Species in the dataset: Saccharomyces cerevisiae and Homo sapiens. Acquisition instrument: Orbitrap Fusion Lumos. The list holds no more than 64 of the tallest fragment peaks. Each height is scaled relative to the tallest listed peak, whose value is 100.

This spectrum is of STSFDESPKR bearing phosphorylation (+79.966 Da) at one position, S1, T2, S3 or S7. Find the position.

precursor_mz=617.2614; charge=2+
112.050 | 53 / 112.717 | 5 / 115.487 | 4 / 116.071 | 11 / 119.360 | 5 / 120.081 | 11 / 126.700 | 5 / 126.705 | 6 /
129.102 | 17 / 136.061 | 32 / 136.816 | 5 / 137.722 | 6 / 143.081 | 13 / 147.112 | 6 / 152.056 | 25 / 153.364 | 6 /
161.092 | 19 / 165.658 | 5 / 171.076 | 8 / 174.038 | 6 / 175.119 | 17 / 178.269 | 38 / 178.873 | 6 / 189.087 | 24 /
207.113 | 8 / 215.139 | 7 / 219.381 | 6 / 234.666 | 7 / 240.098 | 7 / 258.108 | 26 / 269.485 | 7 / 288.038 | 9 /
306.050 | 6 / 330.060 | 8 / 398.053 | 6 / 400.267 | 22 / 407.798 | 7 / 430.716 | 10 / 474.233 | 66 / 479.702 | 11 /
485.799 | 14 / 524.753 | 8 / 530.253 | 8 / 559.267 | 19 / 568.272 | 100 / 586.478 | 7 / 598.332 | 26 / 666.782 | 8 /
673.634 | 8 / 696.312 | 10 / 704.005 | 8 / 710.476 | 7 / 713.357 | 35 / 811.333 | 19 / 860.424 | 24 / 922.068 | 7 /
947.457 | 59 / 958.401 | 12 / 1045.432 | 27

ion(s): y7^2 at 479.702, y6 at 811.333 and y7 at 958.401 | fits: S7 | does not fit: S3. b2 at 189.087, y6 at 811.333 and y8 at 1045.432 can be explained by S7 but not by T2. S7 accounts for b2 at 189.087, y6 at 811.333 and y8 at 1045.432, which S1 cannot do. The site is S7: STSFDES(+79.97)PKR.

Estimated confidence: almost certain
Annotation:
m/z 120.081: immonium F
m/z 161.092: a2
m/z 171.076: b2-H2O
m/z 175.119: y1
m/z 189.087: b2
m/z 258.108: b3-H2O
m/z 400.267: y3
m/z 430.716: y7-H3PO4^2
m/z 474.233: y8-H3PO4^2
m/z 479.702: y7^2
m/z 524.753: y9-H3PO4^2
m/z 568.272: precursor-H3PO4^2
m/z 598.332: y5-H3PO4
m/z 696.312: y5
m/z 713.357: y6-H3PO4
m/z 811.333: y6
m/z 860.424: y7-H3PO4
m/z 947.457: y8-H3PO4
m/z 958.401: y7
m/z 1045.432: y8